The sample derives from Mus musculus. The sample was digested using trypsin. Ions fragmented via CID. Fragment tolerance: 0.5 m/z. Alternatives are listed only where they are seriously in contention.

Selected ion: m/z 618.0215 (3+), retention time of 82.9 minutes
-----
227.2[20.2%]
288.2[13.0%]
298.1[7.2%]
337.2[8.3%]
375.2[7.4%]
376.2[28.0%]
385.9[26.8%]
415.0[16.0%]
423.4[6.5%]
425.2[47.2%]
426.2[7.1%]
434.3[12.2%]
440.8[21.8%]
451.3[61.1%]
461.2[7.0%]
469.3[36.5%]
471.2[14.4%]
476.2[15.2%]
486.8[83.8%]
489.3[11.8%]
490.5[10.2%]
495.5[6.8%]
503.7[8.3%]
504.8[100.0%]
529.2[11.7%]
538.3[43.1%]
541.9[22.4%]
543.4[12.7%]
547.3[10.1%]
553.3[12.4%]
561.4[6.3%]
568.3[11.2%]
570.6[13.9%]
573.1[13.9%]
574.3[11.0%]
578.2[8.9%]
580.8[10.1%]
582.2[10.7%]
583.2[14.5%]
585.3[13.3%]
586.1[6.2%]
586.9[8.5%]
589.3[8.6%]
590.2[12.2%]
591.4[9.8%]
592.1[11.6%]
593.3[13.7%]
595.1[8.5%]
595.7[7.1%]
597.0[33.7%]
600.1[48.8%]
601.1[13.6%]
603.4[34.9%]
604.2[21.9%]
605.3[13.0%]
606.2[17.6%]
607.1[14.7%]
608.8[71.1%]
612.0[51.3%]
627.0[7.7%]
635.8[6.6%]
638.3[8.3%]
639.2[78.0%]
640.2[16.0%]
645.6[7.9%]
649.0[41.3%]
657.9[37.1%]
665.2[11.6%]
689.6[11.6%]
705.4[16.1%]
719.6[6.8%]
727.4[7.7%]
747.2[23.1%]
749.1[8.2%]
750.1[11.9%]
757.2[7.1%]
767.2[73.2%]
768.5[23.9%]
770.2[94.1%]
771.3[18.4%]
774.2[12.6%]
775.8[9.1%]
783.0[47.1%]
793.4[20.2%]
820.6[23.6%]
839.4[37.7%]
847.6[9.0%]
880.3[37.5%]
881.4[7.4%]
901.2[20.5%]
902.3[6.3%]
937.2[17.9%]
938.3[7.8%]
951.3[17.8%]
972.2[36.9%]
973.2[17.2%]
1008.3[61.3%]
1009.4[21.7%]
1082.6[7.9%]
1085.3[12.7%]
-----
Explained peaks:
ion	m/z
y3 +HLR	425.2
y4 +L	538.3
y6 +QT	767.2
y7 +L	880.3
y7 2+	440.8
y8 +A	951.3
y8 2+	476.2
y9 +M	1082.6
y9 2+	541.9
y12 3+ +PAM	461.2
b2 +[+229.1629]-QL	471.2
b3 +P	568.3
b5 +AM	770.2
b7 +MA	972.2
b7 2+	486.8
b8 2+ +L	543.4
b10 2+ +QT	657.9
b12 2+ +LH	783.0
b13 2+ +L	839.4
y5 or b4	639.2
p-H2O 3+	612.0
y3 M+1	426.2
b5 M+1	771.3
y7 M+1	881.4
b7 M+1	973.2
ID: [+229.1629]-QLPAMMALQTLHLR
Confidence: 0.99
Formula: C79[13C]4H143N22[15N]O20S2
Calculated monoisotopic mass: 1851.0426 Da
Mass error: +0.1 ppm
Explained intensity: 39%
Cleavages seen: 10 of 13
Observed mass: 1851.043 Da
Order not shown by the fragments: Q1-L2, A4-M5, Q9-T10